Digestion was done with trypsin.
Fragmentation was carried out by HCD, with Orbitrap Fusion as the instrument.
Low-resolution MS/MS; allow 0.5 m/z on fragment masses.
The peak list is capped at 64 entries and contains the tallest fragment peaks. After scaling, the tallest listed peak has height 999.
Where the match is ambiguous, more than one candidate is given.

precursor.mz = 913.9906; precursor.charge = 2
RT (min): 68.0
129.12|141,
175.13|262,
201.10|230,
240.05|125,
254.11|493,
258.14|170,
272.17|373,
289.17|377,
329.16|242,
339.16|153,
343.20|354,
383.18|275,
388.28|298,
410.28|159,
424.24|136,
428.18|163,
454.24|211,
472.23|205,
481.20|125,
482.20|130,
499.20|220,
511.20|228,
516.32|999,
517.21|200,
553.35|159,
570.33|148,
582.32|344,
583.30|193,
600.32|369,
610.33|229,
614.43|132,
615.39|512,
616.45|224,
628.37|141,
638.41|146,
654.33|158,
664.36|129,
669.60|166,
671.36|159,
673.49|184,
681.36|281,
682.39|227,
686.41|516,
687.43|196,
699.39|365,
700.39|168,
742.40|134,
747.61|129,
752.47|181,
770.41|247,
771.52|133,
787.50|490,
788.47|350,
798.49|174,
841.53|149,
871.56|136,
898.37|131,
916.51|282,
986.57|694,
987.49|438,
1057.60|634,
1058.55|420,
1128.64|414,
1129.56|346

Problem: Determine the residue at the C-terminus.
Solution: R, that is, arginine.

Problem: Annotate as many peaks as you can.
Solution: 175.13 y1, 254.11 b3-H2O, 272.17 b3, 289.17 y2, 343.20 b4, 388.28 y3, 454.24 b5-H2O, 472.23 b5, 516.32 y4, 517.21 y4 isotope, 582.32 b6-H2O, 600.32 b6, 614.43 y12++, 615.39 y5, 616.45 y5 isotope, 671.36 a7, 681.36 b7-H2O, 686.41 y6, 687.43 y6 isotope, 699.39 b7, 700.39 b7 isotope, 742.40 a8, 752.47 b8-H2O, 770.41 b8, 771.52 b8 isotope, 787.50 y7, 841.53 b9, 986.57 y9, 987.49 y9 isotope, 1057.60 y10, 1058.55 y10 isotope, 1128.64 y11, 1129.56 y11 isotope

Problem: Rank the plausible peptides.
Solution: ASLAEQVAAAQTAVQVNR 99%

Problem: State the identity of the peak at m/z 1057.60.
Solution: Ion y10 is the peak at m/z 1057.60: the last 10 residues (AAQTAVQVNR), charge 1+.

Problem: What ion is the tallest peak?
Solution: The ion y4 gives the peak at m/z 516.32; it corresponds to the last 4 residues (QVNR), charge 1+.

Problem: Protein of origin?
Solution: Efflux transporter outer membrane subunit (N4G62_02390, A0ABU5LLS5, Sphingomonas sanguinis), residues 192 to 209.

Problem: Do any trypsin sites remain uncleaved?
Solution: None were missed.